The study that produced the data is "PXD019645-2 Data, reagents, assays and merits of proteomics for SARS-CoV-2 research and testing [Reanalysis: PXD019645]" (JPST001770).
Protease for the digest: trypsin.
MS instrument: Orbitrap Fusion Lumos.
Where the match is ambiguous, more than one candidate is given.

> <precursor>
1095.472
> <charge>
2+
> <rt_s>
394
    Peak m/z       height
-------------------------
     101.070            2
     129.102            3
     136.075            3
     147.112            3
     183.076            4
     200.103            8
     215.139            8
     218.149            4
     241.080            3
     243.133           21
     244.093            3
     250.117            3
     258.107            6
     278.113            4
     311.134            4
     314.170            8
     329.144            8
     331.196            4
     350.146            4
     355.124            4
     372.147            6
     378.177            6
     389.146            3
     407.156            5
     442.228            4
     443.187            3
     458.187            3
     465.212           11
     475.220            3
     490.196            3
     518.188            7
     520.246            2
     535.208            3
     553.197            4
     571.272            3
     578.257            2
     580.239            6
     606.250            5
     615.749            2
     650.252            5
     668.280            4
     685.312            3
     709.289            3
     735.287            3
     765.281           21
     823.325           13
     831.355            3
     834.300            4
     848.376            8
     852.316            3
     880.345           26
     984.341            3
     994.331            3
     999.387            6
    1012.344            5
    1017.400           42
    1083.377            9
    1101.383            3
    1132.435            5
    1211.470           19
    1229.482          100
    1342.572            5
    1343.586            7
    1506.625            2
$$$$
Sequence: IEAQENYIPDHGGGEDSC[Carbamidomethyl]AK - near certain
Modified residues: carbamidomethylation on C18 | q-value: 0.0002 | Stretches of unproven order: I1-E2
Labelled peaks:
101.07	imm(Q)
129.10	y1-H2O
136.08	imm(Y)
147.11	y1
200.10	internal AQ
215.14	a2
218.15	y2
243.13	b2
244.09	internal EN
250.12	internal NY-CO
258.11	internal QE
278.11	internal NY
311.13	internal EAQ-H2O
314.17	b3
329.14	internal EAQ
350.15	internal PDH
378.18	y3
389.15	internal ENY-H2O
407.16	internal ENY
442.23	b4
443.19	internal AQEN
458.19	internal EAQE
465.21	y4
571.27	b5
580.24	y5
668.28	b6-NH3
685.31	b6
709.29	y6
823.33	y8
831.36	b7-NH3
848.38	b7
880.35	y9
999.39	y10-H2O
1017.40	y10
1132.44	y11
1211.47	y12-H2O
1229.48	y12
1342.57	y13
1343.59	y13 isotope